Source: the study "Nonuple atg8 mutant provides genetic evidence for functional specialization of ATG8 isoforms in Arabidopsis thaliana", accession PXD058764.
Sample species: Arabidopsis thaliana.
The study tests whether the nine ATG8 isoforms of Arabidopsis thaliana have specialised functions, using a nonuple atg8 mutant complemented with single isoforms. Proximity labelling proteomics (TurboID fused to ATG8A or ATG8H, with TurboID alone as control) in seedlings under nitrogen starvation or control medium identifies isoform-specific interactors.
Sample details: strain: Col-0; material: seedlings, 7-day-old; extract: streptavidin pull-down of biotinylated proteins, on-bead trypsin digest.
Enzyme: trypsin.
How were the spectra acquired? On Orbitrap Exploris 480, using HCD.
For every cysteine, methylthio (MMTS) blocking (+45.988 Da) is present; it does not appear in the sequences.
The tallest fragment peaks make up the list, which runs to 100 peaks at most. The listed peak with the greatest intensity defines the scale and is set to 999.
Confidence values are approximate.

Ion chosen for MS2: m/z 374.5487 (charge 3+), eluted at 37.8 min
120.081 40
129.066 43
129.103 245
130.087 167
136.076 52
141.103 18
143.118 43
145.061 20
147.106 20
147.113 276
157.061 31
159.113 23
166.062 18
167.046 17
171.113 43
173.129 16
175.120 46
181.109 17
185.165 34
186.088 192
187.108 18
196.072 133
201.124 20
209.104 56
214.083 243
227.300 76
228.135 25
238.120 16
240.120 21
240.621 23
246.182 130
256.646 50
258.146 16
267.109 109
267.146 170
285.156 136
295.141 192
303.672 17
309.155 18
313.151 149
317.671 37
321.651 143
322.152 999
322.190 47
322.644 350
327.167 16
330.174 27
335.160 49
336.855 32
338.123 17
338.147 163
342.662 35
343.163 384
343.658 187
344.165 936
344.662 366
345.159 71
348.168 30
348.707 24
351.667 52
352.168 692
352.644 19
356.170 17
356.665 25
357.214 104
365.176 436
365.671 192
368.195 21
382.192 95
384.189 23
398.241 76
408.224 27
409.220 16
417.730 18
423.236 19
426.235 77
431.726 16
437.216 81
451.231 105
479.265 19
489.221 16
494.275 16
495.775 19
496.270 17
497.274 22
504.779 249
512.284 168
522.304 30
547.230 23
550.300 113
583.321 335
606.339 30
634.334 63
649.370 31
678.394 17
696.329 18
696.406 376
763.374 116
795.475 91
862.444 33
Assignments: y1 (147.11) | y2 (246.18) | y4 (512.28) | y4^2 (256.65) | y5 (583.32) | y6 (696.41) | y6^2 (348.71) | y7 (795.48) | y7^2 (398.24) | y10^2 (504.78) | y10^3 (336.86) | b2 (171.11) | b3 (258.15) | b4 (327.17) | b5 (426.24) | y1-H2O (129.10) | y1-NH3 (130.09) | y3-H2O (357.21) | y4-H2O (494.28) | y6-H2O (678.39) | y10-H2O^2 (495.78) | y10-NH3^2 (496.27) | b4-H2O (309.16) | b5-H2O (408.22) | b10-H2O^2 (479.27) | a2 (143.12) | int GSS[-18.0106]-H2O (196.07) | int GSS[-18.0106] (214.08) | int GSS[-18.0106]V (313.15) | int IAH (322.19) | int AHE (338.15) | int AHEV (437.22) | int IAHE (451.23)
Sequence: IGSS[-18.0106]VIAHEVK
Posterior probability: 75%
Alternative assignments: IGS[-18.0106]SVIAHEVK (prob. 15%)
Positional isomers that this scan does not fully resolve.